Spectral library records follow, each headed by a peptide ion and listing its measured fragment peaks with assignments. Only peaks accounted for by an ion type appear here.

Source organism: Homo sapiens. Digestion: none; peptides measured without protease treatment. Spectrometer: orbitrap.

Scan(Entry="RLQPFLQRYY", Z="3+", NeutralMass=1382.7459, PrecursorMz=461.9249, peaks=[(112.0875, 0.031, "imm. R-NH3"), (120.0813, 0.468, "imm. F"), (136.0762, 0.142, "imm. Y"), (182.0819, 0.038, "y1"), (199.6293, 0.031, "b3²⁺"), (217.1346, 0.170, "int(PF-CO)"), (242.1507, 0.022, "int(LQ)"), (245.1292, 0.020, "int(PF)"), (270.1929, 0.111, "b2"), (285.1672, 0.029, "int(QR)"), (370.2573, 0.090, "a3"), (381.2265, 0.061, "b3-NH3"), (398.2522, 1.000, "b3"), (484.2197, 0.028, "y3-NH3"), (501.2455, 0.069, "y3"), (520.3125, 0.022, "b8²⁺"), (611.2961, 0.023, "y4-H2O"), (612.2771, 0.056, "y4-NH3"), (614.3782, 0.105, "a5"), (625.3417, 0.028, "b5-NH3"), (629.3054, 0.408, "y4"), (642.3738, 0.203, "b5"), (742.3901, 0.594, "y5"), (889.4634, 0.107, "y6"), (986.5139, 0.049, "y7"), (1383.7574, 0.152, "prec")])
Probability correct: 99%

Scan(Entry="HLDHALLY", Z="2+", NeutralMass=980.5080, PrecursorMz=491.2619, peaks=[(86.0972, 0.645, "imm. L/I"), (110.0714, 0.058, "imm. H"), (136.0757, 0.140, "imm. Y"), (182.0814, 0.182, "y1"), (251.1498, 0.024, "b2"), (295.1655, 0.086, "y2"), (366.1752, 0.024, "b3"), (437.2130, 0.046, "int(LDHA)"), (503.2351, 0.390, "b4"), (546.2747, 0.054, "a5"), (574.2725, 1.000, "b5"), (659.3580, 0.247, "a6"), (687.3539, 0.501, "b6")])
Probability correct: 98%

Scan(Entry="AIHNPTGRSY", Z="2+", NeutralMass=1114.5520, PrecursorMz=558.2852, peaks=[(86.0971, 0.126, "imm. L/I"), (110.0718, 0.519, "imm. H"), (112.0878, 0.014, "imm. R-NH3"), (136.0759, 0.102, "imm. Y"), (157.1336, 0.094, "a2"), (182.0810, 0.066, "y1"), (224.1146, 0.033, "int(HN-CO)"), (251.1515, 0.022, "int(IH)"), (252.1097, 0.313, "int(HN)"), (304.1774, 0.138, "b3-H2O"), (322.1888, 0.274, "b3"), (408.2357, 0.028, "a4"), (436.2303, 0.076, "b4"), (482.2365, 0.014, "y4"), (662.3247, 0.024, "y6-H2O"), (663.3131, 0.029, "y6-NH3"), (680.3373, 1.000, "y6"), (776.3718, 0.015, "y7-H2O"), (777.3560, 0.055, "y7-NH3"), (794.3788, 0.587, "y7"), (931.4464, 0.299, "y8"), (1115.5551, 0.109, "prec")])
Probability correct: 99%